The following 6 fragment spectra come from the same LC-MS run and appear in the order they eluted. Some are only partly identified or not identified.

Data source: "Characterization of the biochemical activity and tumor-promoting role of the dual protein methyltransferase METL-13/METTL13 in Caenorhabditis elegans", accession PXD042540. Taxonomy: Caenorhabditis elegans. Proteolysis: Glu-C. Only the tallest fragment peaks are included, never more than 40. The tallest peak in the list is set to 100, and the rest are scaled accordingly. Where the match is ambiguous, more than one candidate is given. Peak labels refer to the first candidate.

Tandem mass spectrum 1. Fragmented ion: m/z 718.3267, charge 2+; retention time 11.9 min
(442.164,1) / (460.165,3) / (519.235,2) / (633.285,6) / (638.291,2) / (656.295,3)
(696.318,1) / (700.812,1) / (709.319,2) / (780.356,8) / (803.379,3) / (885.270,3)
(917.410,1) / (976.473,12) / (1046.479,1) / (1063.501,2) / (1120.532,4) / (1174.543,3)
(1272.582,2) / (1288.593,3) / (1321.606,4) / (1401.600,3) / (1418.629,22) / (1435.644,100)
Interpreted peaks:
442.164 → b6-H2O
519.235 → y4
633.285 → y5
638.291 → b8-H2O
656.295 → b8
709.319 → prec-H2O++
780.356 → y6
803.379 → b9
917.410 → b10
976.473 → y8
1046.479 → y9-NH3
1063.501 → y9
1120.532 → y10
1174.543 → b12
1288.593 → b13
1321.606 → y12
1435.644 → prec
Suggested sequence: GGNSGSPVFNEKNE [confident, 99%]
Specificity: one end was not made by the enzyme

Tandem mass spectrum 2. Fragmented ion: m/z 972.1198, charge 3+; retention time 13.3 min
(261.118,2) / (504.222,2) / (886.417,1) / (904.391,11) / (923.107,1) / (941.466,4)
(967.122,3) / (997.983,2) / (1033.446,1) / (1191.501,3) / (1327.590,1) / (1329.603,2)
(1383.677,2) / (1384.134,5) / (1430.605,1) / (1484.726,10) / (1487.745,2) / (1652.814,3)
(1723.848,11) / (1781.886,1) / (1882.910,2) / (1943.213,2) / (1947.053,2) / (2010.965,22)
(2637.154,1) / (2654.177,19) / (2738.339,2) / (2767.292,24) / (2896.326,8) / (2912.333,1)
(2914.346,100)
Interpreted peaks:
904.391 → y9
941.466 → b18++
1191.501 → y12
1383.677 → b12
1484.726 → b13
1652.814 → b15
1723.848 → b16
2010.965 → b19
2767.292 → b27
2914.346 → prec
Suggested sequence: (ac)-QNVKEKPAESTETPAAGTEPSTDDGAIE [unlikely, 35%]

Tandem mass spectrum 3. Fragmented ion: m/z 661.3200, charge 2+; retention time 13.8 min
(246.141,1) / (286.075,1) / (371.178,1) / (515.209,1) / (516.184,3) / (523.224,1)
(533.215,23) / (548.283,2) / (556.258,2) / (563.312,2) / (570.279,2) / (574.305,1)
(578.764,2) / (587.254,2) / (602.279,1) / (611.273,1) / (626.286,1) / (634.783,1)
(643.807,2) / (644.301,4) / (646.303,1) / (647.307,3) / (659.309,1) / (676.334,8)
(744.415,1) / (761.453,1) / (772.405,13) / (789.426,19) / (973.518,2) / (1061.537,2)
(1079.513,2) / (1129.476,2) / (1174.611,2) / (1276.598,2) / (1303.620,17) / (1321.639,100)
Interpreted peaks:
515.209 → y5-H2O
516.184 → y5-NH3
533.215 → y5
548.283 → b5
646.303 → y6
659.309 → b6-NH3
676.334 → b6
772.405 → b7-NH3
789.426 → b7
973.518 → b9
1321.639 → prec
Suggested sequence: QKGSFQLPSSNE [probable, 90%]
Specificity: one end was not made by the enzyme

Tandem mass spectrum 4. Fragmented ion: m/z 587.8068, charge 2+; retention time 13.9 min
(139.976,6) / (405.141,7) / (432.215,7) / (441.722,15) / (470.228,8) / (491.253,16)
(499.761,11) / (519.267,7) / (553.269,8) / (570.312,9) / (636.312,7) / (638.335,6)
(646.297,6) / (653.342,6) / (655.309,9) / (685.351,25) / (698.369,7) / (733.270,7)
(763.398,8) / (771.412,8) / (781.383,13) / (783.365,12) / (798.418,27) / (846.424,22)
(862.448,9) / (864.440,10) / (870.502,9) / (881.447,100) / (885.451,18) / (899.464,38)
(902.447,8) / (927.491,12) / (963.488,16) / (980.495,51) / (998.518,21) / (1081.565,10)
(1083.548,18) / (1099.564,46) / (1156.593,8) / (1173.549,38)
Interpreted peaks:
470.228 → int. QVNQ
553.269 → b5-H2O
781.383 → b7-NH3
846.424 → y8
881.447 → b8-H2O
998.518 → b9
1099.564 → b10
Suggested sequence: TQVNQNITVTG [confident, 99%]
Specificity: one end was not made by the enzyme

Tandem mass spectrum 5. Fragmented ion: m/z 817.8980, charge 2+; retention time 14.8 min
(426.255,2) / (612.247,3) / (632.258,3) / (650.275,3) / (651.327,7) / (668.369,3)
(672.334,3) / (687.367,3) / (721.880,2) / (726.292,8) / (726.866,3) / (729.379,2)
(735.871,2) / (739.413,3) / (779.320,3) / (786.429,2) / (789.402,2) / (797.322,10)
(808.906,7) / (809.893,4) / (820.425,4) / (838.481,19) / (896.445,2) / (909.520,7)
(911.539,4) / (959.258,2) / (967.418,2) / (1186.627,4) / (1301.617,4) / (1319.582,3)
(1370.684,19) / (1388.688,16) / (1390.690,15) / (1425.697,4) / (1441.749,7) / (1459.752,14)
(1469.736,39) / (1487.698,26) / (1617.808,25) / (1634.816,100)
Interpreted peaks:
612.247 → y5
651.327 → b13++
668.369 → b7
726.292 → y6
735.871 → b15-NH3++
739.413 → b8
779.320 → y7-H2O
797.322 → y7
808.906 → prec-H2O++
838.481 → b9
909.520 → b10
967.418 → y9
1186.627 → b12
1370.684 → b14-H2O
1388.688 → b14
1469.736 → b15-H2O
Suggested sequence: (+26)-IKSAGGQAVANYDSVE [likely, 75%]

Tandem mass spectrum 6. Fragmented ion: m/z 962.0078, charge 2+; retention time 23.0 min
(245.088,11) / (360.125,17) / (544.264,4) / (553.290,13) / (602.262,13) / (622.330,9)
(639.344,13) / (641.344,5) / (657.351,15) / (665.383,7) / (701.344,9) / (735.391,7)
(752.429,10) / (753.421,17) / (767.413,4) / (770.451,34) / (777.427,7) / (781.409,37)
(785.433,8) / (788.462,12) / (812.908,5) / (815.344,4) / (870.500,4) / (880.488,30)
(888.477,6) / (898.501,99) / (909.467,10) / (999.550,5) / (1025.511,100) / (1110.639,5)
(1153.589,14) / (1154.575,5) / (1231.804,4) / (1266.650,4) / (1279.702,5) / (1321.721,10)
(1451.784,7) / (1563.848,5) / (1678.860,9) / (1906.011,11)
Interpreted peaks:
544.264 → b5
602.262 → y5
639.344 → b6-H2O
657.351 → b6
701.344 → y6
752.429 → b7-H2O
753.421 → b7-NH3
770.451 → b7
870.500 → a8
880.488 → b8-H2O
898.501 → b8
1025.511 → y9
1153.589 → y10
1266.650 → y11
1563.848 → b14
Suggested sequence: TINQSLLQPLNVEIDPE [probable, 90%]
Specificity: one end was not made by the enzyme